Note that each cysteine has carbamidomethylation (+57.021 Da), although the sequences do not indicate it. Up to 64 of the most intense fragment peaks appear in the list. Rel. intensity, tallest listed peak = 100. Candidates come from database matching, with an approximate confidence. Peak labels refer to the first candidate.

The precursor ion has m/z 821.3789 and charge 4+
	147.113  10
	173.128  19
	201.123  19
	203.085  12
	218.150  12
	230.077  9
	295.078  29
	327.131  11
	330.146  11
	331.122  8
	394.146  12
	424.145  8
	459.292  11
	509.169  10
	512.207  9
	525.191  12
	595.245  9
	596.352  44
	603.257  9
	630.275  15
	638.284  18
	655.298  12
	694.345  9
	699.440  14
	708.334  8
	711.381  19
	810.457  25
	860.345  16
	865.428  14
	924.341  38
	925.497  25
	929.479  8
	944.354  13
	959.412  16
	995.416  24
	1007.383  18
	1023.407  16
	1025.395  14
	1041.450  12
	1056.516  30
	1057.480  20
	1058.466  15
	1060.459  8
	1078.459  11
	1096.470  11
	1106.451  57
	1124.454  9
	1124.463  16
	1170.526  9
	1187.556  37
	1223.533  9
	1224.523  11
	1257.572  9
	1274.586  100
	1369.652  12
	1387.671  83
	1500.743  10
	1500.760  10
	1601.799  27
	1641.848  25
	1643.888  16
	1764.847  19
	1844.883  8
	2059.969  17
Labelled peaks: 147.11 is y1 +K, 218.15 is y2 +A, 459.29 is y4 +QI, 596.35 is y5 +H, 711.38 is y6 +D, 810.46 is y7 +V, 1056.52 is y9 +MD, 1187.56 is y10 +M, 1274.59 is y11 +S, 1387.67 is y12 +L, 694.35 is y12 2+, 1500.76 is y13 +I, 1601.80 is y14 +T, 865.43 is y16 2+ +GA, 1844.88 is y17 +D, 2059.97 is y19 +TN, 295.08 is b2 +M(+15.99)M(+15.99), 394.15 is b3 +V, 509.17 is b4 +D, 924.34 is b8, 1023.41 is b9 +V, 512.21 is b9 2+, 1124.46 is b10 +T, 1223.53 is b11 +V, 201.12 is y2-NH3, 1170.53 is y10-NH3, 1257.57 is y11-NH3, 1369.65 is y12-H2O, 330.15 is b3-CH4SO, 860.35 is b8-CH4SO, 959.41 is b9-CH4SO, 1060.46 is b10-CH4SO, 1106.45 is b10-H2O, 603.26 is b11-H2O 2+, 995.42 is a9, 1096.47 is a10, 230.08 is ND internal, 331.12 is TND internal
Likeliest peptide: M(+15.99)M(+15.99)VDKDGDVTVTNDGATILSMMDVDHQIAK, confident, 99%
PTMs: oxidation on M1 and oxidation on M2; Formula: C134H224N36O51S4; Calculated monoisotopic mass: 3281.4924 Da; Matched intensity: 69%; Bonds covered: 21 of 29; Taxon: Cricetulus griseus; Precursor neutral mass: 3281.486 Da

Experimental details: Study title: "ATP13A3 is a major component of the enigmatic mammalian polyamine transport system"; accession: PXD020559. Species: Cricetulus griseus. Sample details: strain: CHO cells; material: cells; extract: membrane fraction. The digesting enzyme was trypsin. Instrument used: Q Exactive HF. Fragment m/z values are singly charged equivalents where a charge could be assigned, and as recorded otherwise.